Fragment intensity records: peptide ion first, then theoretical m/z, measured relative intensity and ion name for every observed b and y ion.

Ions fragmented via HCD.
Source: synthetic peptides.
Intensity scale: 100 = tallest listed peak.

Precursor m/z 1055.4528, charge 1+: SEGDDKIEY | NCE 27
217.082	9	b2
274.103	2	b3
389.130	7	b4
504.157	27	b5
552.303	13	y4
632.252	39	b6
667.330	10	y5
745.336	100	b7
782.357	1	y6
839.378	9	y7
874.379	57	b8
968.421	1	y8

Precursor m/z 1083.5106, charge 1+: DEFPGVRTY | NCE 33
245.077	10	b2
283.129	2	y2
392.145	8	b3
439.230	4	y3
489.198	2	b4
538.298	2	y4
546.219	4	b5
595.320	1	y5
645.288	4	b6
692.373	23	y6
801.389	15	b7
839.441	79	y7
902.437	6	b8
968.484	100	y8

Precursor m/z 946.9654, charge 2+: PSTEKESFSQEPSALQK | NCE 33
147.113	15	y1
185.092	17	b2
275.171	28	y2
286.140	12	b3
388.255	25	y3
415.182	34	b4
459.293	16	y4
543.277	20	b5
546.325	7	y5
625.780	9	b11(2+)
643.377	100	y6
672.320	16	b6
674.307	4	b12(2+)
739.878	6	y13(2+)
753.341	5	b14(2+)
759.352	13	b7
772.420	17	y7
804.399	4	y14(2+)
854.923	4	y15(2+)
898.439	4	y16(2+)
900.479	6	y8
906.420	15	b8
987.511	22	y9
993.452	7	b9
1121.511	13	b10
1134.579	13	y10
1221.611	27	y11
1250.554	25	b11
1350.654	25	y12
1478.749	10	y13
1505.675	7	b14
1618.760	7	b15

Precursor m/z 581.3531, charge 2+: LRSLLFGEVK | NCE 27
147.113	50	y1
246.181	80	y2
270.192	5	b2
375.224	2	y3
394.245	2	b7(2+)
432.245	10	y4
458.766	11	b8(2+)
470.309	3	b4
508.300	2	b9(2+)
579.314	10	y5
583.393	16	b5
692.398	3	y6
730.461	13	b6
787.482	11	b7
805.482	2	y7
892.514	9	y8
916.525	100	b8
1015.594	37	b9

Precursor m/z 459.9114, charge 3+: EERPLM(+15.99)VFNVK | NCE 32
147.113	31	y1
246.181	27	y2
254.150	2	y4(2+)
259.092	1	b2
303.684	2	y5(2+)
313.169	1	b5(2+)
360.224	35	y3
377.202	3	y6(2+)
386.687	3	b6(2+)
415.194	9	b3
482.270	2	y8(2+)
507.293	92	y4
560.321	13	y9(2+)
606.361	100	y5
624.842	10	y10(2+)
625.330	25	b5
753.396	17	y6
772.366	7	b6
866.480	1	y7
871.434	2	b7
963.533	1	y8

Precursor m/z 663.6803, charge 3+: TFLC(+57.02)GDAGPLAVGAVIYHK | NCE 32
147.113	13	y1
249.123	83	b2
284.172	27	y2
330.197	7	y5(2+)
362.207	12	b3
394.227	6	y7(2+)
443.761	10	y8(2+)
447.235	28	y3
560.319	20	y4
584.348	10	y11(2+)
612.859	8	y12(2+)
648.377	5	y13(2+)
659.388	41	y5
730.425	15	y6
734.401	13	y15(2+)
787.446	100	y7
814.417	25	y16(2+)
822.345	40	b8
870.959	12	y17(2+)
886.515	49	y8
957.552	39	y9
1032.482	7	b10
1070.636	6	y10
1167.688	22	y11
1224.710	15	y12
1295.747	7	y13

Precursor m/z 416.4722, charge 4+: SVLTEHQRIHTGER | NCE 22
175.119	1	y1
187.108	7	b2
231.619	1	y4(2+)
300.148	1	y5(2+)
361.183	1	y3
378.536	1	y9(3+)
401.219	1	b10(3+)
421.550	2	y10(3+)
434.741	1	y7(2+)
455.232	12	y11(3+)
462.231	1	y4
492.927	100	y12(3+)
498.770	2	y8(2+)
525.950	3	y13(3+)
567.300	2	y9(2+)
599.290	1	y5
601.325	1	b10(2+)
631.821	3	y10(2+)
682.345	2	y11(2+)
712.374	1	y6
738.887	1	y12(2+)

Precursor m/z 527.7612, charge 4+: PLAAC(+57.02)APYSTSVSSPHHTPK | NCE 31
147.113	14	y1
211.144	13	b2
244.166	31	y2
282.181	18	b3
345.213	15	y3
353.218	25	b4
358.696	7	y6(2+)
393.204	2	y11(3+)
402.212	5	y7(2+)
445.728	15	y8(2+)
482.272	7	y4
495.262	17	y9(2+)
508.920	79	y14(3+)
513.249	57	b5
538.778	36	y10(2+)
584.286	100	b6
589.302	37	y11(2+)
622.293	3	b18(3+)
632.818	95	y12(2+)
681.339	11	b7
714.349	32	y13(2+)
716.384	19	y6
762.876	50	y14(2+)
803.416	8	y7
844.402	9	b8
890.448	27	y8
989.516	5	y9
1076.548	6	y10
1264.628	3	y12

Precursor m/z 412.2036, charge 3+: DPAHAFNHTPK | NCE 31
147.113	35	y1
211.095	1	b4(2+)
213.087	32	b2
241.640	20	y4(2+)
244.166	100	y2
284.124	11	b3
298.661	5	y5(2+)
345.213	33	y3
372.195	10	y6(2+)
407.714	20	y7(2+)
421.183	13	b4
445.699	8	b8(2+)
476.243	77	y8(2+)
482.272	10	y4
492.220	12	b5
496.223	8	b9(2+)
511.762	55	y9(2+)
544.749	3	b10(2+)
560.288	13	y10(2+)
596.315	16	y5
639.289	9	b6
743.383	16	y6
753.331	15	b7
814.421	31	y7

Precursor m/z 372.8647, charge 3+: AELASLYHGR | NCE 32
175.119	22	y1
185.103	15	y3(2+)
201.087	47	b2
232.140	31	y2
266.635	23	y4(2+)
314.171	3	b3
323.177	16	y5(2+)
366.693	28	y6(2+)
369.199	71	y3
402.212	16	y7(2+)
458.754	2	y8(2+)
472.240	2	b5
532.263	100	y4
645.347	31	y5
732.379	62	y6
803.416	38	y7

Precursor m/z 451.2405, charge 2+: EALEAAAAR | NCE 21
175.119	5	y1
201.087	25	b2
246.156	18	y2
314.171	12	b3
317.193	27	y3
351.201	31	y7(2+)
388.230	64	y4
443.214	15	b4
459.267	100	y5
588.310	76	y6
701.394	33	y7

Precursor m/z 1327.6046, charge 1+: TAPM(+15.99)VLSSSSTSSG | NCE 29
417.180	7	b4
516.249	24	b5
629.333	35	b6
699.279	17	y8
716.365	6	b7
803.397	10	b8
812.363	18	y9
890.429	7	b9
911.432	8	y10
1155.520	100	y12

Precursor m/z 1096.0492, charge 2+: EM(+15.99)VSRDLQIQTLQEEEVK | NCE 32
147.113	55	y1
246.181	100	y2
277.085	12	b2
375.224	40	y3
376.154	3	b3
504.266	59	y4
544.774	8	b9(2+)
608.803	15	b10(2+)
619.287	8	b5
633.309	63	y5
659.327	27	b11(2+)
734.314	18	b6
761.368	51	y6
779.898	5	b13(2+)
844.420	18	b14(2+)
847.398	23	b7
864.960	6	y14(2+)
874.452	36	y7
908.476	11	y15(2+)
908.941	10	b15(2+)
958.010	8	y16(2+)
973.462	6	b16(2+)
975.456	83	b8
1031.528	5	y17(2+)
1088.541	79	b9
1103.558	40	y9
1216.599	68	b10
1317.647	31	b11
1344.701	10	y11
1430.731	41	b12
1457.785	13	y12
1558.789	15	b13
1572.812	9	y13
1687.832	10	b14
1816.875	10	b15
1945.917	13	b16